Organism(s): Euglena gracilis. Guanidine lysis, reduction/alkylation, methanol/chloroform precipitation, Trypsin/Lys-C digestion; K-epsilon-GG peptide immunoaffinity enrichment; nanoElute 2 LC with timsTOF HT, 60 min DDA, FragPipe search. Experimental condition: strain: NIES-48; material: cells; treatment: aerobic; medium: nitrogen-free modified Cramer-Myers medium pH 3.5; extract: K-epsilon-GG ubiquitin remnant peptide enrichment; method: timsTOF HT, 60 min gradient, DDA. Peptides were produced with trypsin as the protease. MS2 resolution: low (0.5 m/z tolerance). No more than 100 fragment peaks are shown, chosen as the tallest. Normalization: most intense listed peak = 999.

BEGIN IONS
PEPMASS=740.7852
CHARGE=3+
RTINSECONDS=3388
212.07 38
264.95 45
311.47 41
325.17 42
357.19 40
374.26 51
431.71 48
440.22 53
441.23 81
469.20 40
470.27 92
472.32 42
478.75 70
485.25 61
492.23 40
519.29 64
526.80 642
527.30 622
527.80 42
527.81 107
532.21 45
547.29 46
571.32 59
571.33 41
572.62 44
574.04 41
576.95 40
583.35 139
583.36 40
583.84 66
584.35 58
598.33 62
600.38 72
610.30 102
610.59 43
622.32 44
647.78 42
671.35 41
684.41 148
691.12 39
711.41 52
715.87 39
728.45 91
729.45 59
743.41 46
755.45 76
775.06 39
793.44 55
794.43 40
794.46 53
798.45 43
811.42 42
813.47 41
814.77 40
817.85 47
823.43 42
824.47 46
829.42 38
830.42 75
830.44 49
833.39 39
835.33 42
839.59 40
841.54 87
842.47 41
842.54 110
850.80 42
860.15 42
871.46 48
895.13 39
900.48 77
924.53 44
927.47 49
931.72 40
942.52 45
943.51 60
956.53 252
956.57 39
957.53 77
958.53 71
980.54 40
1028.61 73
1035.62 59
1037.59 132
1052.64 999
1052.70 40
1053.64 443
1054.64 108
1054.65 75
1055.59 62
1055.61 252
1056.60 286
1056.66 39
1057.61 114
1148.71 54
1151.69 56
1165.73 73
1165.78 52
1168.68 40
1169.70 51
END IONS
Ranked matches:
1) LLSGVTIASGGVLPNIQQVLLK 99%
PTMs: none
Elemental formula: C101H178N26O29
Calculated mass: 2219.3253 Da
Precursor error: +3.8 ppm
Backbone bonds with an ion: 12 of 21
Precursor neutral mass: 2219.334 Da
Order not shown by the fragments: L1-V5, P14-N15, V19-K22
Interpreted peaks:
470.27 → b5
472.32 → y4
526.80 → y9^2+
571.32 → b6
583.35 → y5-NH3 or y10^2+
600.38 → y5
684.41 → b7
728.45 → y6
755.45 → b8
841.54 → y7
842.54 → b9
956.53 → b11
1035.62 → y9-NH3
1037.59 → b21^2+ or b12-H2O
1052.64 → y9
1055.61 → b12
1148.71 → y10-NH3
1165.73 → y10
1168.68 → b13